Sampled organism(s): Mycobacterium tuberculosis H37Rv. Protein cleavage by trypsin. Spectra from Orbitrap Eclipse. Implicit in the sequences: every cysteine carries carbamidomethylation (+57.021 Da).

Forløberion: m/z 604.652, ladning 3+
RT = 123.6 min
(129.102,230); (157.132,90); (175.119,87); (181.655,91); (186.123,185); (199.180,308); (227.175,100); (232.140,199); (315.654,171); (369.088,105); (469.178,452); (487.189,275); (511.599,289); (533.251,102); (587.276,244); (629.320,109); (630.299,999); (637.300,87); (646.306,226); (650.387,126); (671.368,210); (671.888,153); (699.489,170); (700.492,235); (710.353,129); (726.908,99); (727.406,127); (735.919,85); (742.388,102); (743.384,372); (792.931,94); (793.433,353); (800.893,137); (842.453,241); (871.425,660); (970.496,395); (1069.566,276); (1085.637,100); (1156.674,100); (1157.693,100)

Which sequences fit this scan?
RAVQTDAEVVLPWDGR
P(correct): 99%

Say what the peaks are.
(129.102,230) [?]; (157.132,90) [?]; (175.119,87) [y1]; (181.655,91) [?]; (186.123,185) [?]; (199.180,308) [?]; (227.175,100) [?]; (232.140,199) [y2]; (315.654,171) [y5^2+]; (369.088,105) [?]; (469.178,452) [?]; (487.189,275) [?]; (511.599,289) [?]; (533.251,102) [y4]; (587.276,244) [?]; (629.320,109) [?]; (630.299,999) [y5]; (637.300,87) [?]; (646.306,226) [?]; (650.387,126) [?]; (671.368,210) [?]; (671.888,153) [?]; (699.489,170) [?]; (700.492,235) [?]; (710.353,129) [?]; (726.908,99) [?]; (727.406,127) [?]; (735.919,85) [?]; (742.388,102) [b7]; (743.384,372) [y6]; (792.931,94) [?]; (793.433,353) [?]; (800.893,137) [?]; (842.453,241) [y7]; (871.425,660) [b8]; (970.496,395) [b9]; (1069.566,276) [b10]; (1085.637,100) [?]; (1156.674,100) [?]; (1157.693,100) [?]

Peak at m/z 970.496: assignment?
The signal at m/z 970.496 corresponds to b9, namely the first 9 residues (RAVQTDAEV), charge 1+.

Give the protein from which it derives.
Probable molybdenum cofactor guanylyltransferase (mobA, P9WJQ9), residues 122 to 137.